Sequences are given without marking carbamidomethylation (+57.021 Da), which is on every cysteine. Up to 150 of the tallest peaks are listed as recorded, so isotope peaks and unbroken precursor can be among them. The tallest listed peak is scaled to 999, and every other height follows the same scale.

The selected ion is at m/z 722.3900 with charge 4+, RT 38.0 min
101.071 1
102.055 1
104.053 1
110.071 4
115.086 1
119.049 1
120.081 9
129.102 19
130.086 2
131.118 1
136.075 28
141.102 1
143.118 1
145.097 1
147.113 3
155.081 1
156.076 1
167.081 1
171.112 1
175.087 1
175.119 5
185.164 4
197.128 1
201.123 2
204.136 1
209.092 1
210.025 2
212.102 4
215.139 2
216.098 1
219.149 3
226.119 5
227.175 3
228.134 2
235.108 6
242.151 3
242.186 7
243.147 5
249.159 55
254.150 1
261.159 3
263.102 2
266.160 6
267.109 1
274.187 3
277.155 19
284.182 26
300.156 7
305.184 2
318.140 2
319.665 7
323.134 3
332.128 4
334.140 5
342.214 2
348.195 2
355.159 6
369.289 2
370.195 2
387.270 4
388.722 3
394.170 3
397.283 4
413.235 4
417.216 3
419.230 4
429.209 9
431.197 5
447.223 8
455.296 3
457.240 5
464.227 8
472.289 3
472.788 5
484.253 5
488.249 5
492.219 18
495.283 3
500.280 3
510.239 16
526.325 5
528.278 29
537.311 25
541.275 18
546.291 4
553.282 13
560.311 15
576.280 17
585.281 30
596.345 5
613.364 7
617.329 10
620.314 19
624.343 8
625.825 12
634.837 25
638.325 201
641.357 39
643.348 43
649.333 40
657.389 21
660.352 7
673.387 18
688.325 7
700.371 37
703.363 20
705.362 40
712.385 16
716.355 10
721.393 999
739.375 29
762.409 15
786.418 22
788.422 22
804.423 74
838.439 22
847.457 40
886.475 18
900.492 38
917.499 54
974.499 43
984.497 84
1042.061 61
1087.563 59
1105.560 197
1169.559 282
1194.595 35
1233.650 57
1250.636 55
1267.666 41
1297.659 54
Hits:
1) YLADNKVIFEGILLKPSM[Oxidation]VTPGAEHK [very strong, 99%]
PTMs: oxidation on M18 | Explained intensity: 48% | Bond coverage: 16 of 25 | Source protein: Fructose-bisphosphate aldolase (A6XGS0) | Protein positions: 41-66 | Precursor neutral mass: 2885.531 Da
Explained peaks: y1 +K 147.113, y4 +AEH 484.253, y5 +G 541.275, y6 +P 638.325, y6²⁺ 319.665, y7 +T 739.375, y7²⁺ 370.195, y8 +V 838.439, y11 +PSM[Oxidation] 1169.559, y11²⁺ 585.281, y12 +K 1297.659, y12²⁺ 649.333, y14²⁺ +LL 762.409, y16²⁺ +GI 847.457, y19²⁺ +IFE 1042.061, b2 +YL 277.155, b3 +A 348.195, b6 +DNK 705.362, b7 +V 804.423, b8 +I 917.499, b11 +FEG 1250.636, b11²⁺ 625.825, y1-H2O 129.102, y1-NH3 130.086, y2-H2O 266.160, y6-H2O 620.314, y11-CH4SO 1105.560, y11-CH4SO²⁺ 553.282, y11-H2O²⁺ 576.280, y12-CH4SO 1233.650, y12-CH4SO²⁺ 617.329, b6-NH3 688.325, b7-H2O 786.418, b8-NH3 900.492, a2 249.159, internal GI-CO 143.118, internal PG 155.081, internal GI 171.112, internal VT 201.123, internal PGA 226.119, internal IL 227.175, internal LK 242.186, internal IF 261.159, internal EH 267.109, internal LAD 300.156, internal PSM[Oxidation] 332.128, internal FEG 334.140, internal NKV 342.214, internal PGAE 355.159, internal GILL 397.283, internal ADNK 429.209, internal PSM[Oxidation]V 431.197, internal IFEG 447.223, internal NKVI 455.296, internal DNKV 457.240, internal PGAEH 492.219, immonium E 102.055, immonium M 104.053, immonium H 110.071, immonium F 120.081, immonium Y 136.075

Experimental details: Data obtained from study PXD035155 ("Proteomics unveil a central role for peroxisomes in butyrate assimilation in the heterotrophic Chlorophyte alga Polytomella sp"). Taxonomy: Polytomella sp. SAG 198.80. Conditions of this sample: strain: SAG 198.80; material: cells; medium: HBP medium with butyrate (1 gC/L); time: exponential growth phase. Proteolytic enzyme: trypsin. Run on Q Exactive HF.